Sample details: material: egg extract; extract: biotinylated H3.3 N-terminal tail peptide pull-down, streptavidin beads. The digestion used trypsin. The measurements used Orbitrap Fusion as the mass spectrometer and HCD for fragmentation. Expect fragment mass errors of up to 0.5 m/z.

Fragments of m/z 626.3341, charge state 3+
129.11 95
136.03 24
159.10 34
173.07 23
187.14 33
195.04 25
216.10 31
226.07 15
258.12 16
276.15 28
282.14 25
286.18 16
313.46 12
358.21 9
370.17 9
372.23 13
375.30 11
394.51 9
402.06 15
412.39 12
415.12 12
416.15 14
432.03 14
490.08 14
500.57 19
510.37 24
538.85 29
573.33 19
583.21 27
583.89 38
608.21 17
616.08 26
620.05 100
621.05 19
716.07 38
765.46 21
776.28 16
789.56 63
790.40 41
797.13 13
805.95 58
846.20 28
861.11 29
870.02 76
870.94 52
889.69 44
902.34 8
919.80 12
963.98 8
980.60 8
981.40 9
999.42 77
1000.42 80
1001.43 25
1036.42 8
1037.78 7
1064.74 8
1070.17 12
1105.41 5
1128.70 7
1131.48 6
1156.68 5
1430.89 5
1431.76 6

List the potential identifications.
1. VSLFTDSKPLGLEDVEK - 99%

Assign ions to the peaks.
129.11 is y1-H2O, 159.10 is a2, 187.14 is b2, 258.12 is y2-H2O, 276.15 is y2, 282.14 is b3-H2O, 358.21 is y3-NH3, 375.30 is y3, 490.08 is y4, 500.57 is y9++, 573.33 is b11++, 608.21 is y11++, 716.07 is y13++, 789.56 is y14++ or y7, 846.20 is y15++, 889.69 is y16++, 902.34 is y8, 999.42 is y9, 1128.70 is b11-NH3, 1430.89 is y13

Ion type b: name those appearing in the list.
b2 and b11.

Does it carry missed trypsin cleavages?
Zero.

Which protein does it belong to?
Bms1-type G domain-containing protein (XELAEV_18034964mg, A0A974CG44), residues 395 to 411 (not unique: other genes encoding it, 1).